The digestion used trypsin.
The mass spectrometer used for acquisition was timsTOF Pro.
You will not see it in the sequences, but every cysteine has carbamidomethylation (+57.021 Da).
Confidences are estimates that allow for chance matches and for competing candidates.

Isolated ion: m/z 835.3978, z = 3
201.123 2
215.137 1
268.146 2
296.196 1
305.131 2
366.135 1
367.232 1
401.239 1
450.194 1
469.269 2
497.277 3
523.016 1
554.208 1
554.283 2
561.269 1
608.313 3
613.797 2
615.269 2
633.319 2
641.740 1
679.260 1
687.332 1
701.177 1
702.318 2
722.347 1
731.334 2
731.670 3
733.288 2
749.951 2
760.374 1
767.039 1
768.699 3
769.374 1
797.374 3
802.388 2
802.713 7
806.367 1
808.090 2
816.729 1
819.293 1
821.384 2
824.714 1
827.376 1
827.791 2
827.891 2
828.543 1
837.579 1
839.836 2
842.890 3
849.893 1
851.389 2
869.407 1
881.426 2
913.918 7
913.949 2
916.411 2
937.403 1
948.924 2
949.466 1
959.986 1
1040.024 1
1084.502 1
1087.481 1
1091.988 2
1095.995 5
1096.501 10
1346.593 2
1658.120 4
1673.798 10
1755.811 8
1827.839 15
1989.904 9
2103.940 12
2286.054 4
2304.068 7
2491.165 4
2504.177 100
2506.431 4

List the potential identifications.
VTLSNYAGGHMFYSRPDSGAAFR
Probability correct: 99%
Lower-ranked matches: none

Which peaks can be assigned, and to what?
y6 608.313, y11 2+ 613.797, y12 2+ 687.332, y14 2+ 821.384, y15 2+ 849.893, y16 1755.811, y17 2+ 913.918, y18 1989.904, y19 2103.940, y20 2+ 1095.995, y21 2304.068, b2 201.123, b4 401.239, b15 2+ 842.890, b17 2+ 948.924, b21 2+ 1091.988, y8-H2O 802.388, y16-H2O 2+ 869.407, y20-NH3 2+ 1087.481, y21-H2O 2286.054, b3-H2O 296.196, b5-H2O 497.277, precursor 2504.177, y20 2+ 13C 1096.501

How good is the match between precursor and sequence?
The deviation from the calculated m/z of 835.3974 is +0.5 ppm.